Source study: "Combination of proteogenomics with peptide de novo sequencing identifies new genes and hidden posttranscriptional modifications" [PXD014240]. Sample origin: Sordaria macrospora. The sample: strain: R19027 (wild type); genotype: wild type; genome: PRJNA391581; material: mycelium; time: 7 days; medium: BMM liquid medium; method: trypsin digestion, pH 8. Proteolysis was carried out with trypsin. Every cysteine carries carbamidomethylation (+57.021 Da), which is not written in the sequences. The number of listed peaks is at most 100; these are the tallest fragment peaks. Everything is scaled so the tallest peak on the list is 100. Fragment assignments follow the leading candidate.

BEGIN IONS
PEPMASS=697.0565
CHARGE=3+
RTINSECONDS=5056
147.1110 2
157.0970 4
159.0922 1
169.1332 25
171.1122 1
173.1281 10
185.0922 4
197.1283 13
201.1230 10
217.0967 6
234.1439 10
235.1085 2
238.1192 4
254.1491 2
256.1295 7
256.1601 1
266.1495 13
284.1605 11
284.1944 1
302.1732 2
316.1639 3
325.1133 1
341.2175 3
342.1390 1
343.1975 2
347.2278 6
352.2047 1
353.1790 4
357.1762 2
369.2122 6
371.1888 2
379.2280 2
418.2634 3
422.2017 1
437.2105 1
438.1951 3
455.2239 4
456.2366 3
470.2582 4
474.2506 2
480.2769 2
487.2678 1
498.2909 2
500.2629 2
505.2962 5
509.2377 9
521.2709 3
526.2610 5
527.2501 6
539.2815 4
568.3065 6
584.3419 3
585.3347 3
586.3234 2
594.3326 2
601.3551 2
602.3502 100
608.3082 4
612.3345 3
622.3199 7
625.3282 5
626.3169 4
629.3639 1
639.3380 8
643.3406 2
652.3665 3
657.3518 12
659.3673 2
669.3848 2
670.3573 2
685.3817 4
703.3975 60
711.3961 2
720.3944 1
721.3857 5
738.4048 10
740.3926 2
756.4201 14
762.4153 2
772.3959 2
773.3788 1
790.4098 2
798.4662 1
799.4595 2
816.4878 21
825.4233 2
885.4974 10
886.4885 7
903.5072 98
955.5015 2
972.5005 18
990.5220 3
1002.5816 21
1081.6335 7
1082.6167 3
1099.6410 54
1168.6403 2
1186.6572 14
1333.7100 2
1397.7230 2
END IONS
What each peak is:
m/z 147.1110: y1 +K
m/z 234.1439: y2 +S
m/z 347.2278: y3 +L
m/z 418.2634: y4 +A
m/z 505.2962: y5 +S
m/z 602.3502: y6 +P
m/z 703.3975: y7 +T
m/z 352.2047: y7^2+
m/z 816.4878: y8 +L
m/z 1002.5816: y10 +VS
m/z 1099.6410: y11 +P
m/z 1333.7100: y13 +FS
m/z 201.1230: b2 +LS
m/z 586.3234: b6
m/z 657.3518: b7 +A
m/z 756.4201: b8 +V
m/z 903.5072: b9 +F
m/z 990.5220: b10 +S
m/z 1186.6572: b12 +PV
m/z 584.3419: y6-H2O
m/z 585.3347: y6-NH3
m/z 685.3817: y7-H2O
m/z 343.1975: y7-H2O^2+
m/z 798.4662: y8-H2O
m/z 799.4595: y8-NH3
m/z 886.4885: y9-NH3
m/z 1081.6335: y11-H2O
m/z 1082.6167: y11-NH3
m/z 455.2239: b5-H2O
m/z 568.3065: b6-H2O
m/z 639.3380: b7-H2O
m/z 738.4048: b8-H2O
m/z 885.4974: b9-H2O
m/z 972.5005: b10-H2O
m/z 1168.6403: b12-H2O
m/z 173.1281: a2
m/z 629.3639: a7
m/z 157.0970: int SP-CO
m/z 169.1332: int PV-CO
m/z 171.1122: int AV
m/z 185.0922: int SP
m/z 197.1283: int PV
m/z 217.0967: int FS-H2O
m/z 235.1085: int FS
m/z 238.1192: int PSA-H2O
m/z 256.1295: int PSA
m/z 266.1495: int SPV-H2O
m/z 284.1605: int SPV
m/z 284.1944: int LAV
m/z 302.1732: int SLT
m/z 357.1762: int TPSA
m/z 369.2122: int PSAL
m/z 371.1888: int SPVS
m/z 498.2909: int PVSLT
Top candidate: LSNGTLAVFSPVSLTPSALSK (0.99)
Elemental formula: C94H157N23O30; Matched intensity: 84%; Bonds covered: 16 of 20; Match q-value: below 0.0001; Source protein: Beta-lactamase-like protein (SMACR_01340, A0A8S8ZW49); Organism: Sordaria macrospora; Neutral mass: 2088.148 Da; Order taken from the database: L1-S2, N3-L6